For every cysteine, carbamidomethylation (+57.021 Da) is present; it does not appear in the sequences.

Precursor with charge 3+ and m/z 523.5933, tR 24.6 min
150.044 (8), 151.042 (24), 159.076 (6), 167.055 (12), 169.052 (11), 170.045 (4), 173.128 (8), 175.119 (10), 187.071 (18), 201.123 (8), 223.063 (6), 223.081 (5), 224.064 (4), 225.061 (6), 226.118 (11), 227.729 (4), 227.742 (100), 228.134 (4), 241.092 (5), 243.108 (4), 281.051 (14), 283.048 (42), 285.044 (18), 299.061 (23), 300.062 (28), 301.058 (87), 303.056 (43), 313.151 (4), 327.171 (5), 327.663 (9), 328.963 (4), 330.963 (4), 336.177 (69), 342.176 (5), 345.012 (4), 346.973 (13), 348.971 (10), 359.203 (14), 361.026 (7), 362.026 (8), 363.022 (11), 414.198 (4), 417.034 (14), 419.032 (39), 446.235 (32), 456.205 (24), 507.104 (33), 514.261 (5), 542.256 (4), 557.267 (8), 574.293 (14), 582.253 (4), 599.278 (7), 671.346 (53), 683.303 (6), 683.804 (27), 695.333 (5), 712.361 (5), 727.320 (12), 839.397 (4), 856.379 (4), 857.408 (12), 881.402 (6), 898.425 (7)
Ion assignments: y1 (175.119), y3 (359.203), y4 (446.235), y5 (574.293), y6 (671.346), y6++ (336.177), y8 (857.408), y10++ (514.261), b2 (187.071), b4 (414.198), b5 (542.256), b6 (599.278), b7 (712.361), b9 (898.425), y3-NH3 (342.176), y5-NH3 (557.267), y6-H2O++ (327.171), y6-NH3++ (327.663), y8-H2O (839.397), b6-NH3 (582.253), b7-NH3 (695.333), b9-NH3 (881.402), a2 (159.076), internal-GIG (228.134), internal-PQS (313.151)
Peptide matches:
1. ADLNQGIGEPQSPSR (0.99)
Elemental formula: C64H105N21O25 | Bonds covered: 10 of 14 | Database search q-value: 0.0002

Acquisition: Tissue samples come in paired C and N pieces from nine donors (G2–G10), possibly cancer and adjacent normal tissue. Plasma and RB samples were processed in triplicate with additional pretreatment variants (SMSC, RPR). The protease used was trypsin. Fragmentation technique: HCD.